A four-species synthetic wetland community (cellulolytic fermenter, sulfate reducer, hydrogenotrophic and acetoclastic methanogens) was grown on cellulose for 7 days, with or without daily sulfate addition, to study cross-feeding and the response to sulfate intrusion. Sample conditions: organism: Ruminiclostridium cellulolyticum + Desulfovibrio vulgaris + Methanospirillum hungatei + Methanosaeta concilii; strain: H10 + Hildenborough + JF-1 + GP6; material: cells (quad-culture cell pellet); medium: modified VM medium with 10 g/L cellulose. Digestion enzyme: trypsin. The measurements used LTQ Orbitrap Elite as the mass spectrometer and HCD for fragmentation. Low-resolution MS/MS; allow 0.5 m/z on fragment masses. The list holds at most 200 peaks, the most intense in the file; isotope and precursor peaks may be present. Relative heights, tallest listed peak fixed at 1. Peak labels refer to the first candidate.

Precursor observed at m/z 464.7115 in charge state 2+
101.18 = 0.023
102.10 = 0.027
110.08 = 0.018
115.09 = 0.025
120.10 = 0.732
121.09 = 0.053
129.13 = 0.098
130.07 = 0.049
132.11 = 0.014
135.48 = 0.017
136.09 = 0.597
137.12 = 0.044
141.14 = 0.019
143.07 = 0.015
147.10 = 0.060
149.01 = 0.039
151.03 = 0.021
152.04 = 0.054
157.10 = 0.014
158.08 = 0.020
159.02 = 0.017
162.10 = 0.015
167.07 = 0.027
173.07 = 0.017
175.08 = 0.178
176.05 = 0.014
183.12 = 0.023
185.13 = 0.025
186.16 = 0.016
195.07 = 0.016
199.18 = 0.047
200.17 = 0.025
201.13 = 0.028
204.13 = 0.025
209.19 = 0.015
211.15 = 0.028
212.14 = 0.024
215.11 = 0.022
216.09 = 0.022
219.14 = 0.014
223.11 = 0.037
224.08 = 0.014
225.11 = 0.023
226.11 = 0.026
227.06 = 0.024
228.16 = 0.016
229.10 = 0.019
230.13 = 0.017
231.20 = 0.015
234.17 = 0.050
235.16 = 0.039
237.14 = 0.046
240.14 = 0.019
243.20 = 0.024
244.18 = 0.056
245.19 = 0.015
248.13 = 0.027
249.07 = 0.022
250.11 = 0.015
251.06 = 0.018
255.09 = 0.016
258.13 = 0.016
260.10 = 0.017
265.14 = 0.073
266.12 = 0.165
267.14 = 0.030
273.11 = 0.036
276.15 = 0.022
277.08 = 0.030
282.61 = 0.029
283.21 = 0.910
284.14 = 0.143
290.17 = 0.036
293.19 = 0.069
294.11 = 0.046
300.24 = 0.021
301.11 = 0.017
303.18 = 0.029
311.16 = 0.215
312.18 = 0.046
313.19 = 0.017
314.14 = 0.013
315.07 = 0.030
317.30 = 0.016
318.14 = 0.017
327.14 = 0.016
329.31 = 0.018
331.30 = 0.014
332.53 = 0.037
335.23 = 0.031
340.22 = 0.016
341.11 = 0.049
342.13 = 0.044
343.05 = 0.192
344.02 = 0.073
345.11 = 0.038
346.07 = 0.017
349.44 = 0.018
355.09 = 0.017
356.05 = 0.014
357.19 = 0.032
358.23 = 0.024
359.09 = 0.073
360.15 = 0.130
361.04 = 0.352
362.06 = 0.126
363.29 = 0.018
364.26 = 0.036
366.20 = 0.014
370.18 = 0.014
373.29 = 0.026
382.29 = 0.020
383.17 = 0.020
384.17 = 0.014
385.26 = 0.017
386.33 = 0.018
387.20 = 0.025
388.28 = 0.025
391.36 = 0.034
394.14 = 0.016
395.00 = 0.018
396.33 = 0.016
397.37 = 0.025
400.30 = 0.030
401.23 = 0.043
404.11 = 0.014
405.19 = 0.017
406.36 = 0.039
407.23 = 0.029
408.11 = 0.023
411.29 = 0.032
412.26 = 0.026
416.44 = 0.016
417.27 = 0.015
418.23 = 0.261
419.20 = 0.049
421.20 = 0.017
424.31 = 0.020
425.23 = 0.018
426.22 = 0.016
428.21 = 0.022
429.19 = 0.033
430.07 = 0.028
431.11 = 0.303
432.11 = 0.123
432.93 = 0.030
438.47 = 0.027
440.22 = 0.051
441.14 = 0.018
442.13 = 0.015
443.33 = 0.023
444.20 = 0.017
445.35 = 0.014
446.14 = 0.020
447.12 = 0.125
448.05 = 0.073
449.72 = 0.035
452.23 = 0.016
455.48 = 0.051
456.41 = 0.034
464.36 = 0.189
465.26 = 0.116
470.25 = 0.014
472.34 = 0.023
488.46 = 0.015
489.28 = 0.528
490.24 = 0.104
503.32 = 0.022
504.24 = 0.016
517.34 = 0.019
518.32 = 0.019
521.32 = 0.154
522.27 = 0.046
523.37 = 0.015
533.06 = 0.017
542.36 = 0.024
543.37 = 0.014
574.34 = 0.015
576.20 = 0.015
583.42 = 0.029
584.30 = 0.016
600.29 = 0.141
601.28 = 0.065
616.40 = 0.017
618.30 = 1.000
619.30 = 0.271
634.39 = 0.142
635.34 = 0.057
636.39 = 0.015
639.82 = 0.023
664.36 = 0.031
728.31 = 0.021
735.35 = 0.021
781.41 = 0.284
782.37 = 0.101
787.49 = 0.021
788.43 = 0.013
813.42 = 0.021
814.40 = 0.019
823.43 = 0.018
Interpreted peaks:
y1	175.08
y2	290.17
y3	361.04
y4	418.23
y5	489.28
y6	618.30
y7	781.41
b2	311.16
b3	440.22
y4-NH3	401.23
y6-H2O	600.29
b2-H2O	293.19
a2	283.21
immonium Y	136.09
y4+i	419.20
b3+i	441.14
y5+i	490.24
y6+i	619.30
y7+i	782.37
Best hit: FYEAGADR
Certainty: confident
Other candidates: -
Elemental formula: C41H57N11O14; Monoisotopic mass: 927.4086 Da; Error: -0.2 ppm; Intensity explained: 43%; Source protein: Radical SAM domain protein (Ccel_3189, B8I0F3); Position in protein: 149-156; Taxon: Ruminiclostridium cellulolyticum; Precursor neutral mass: 927.408 Da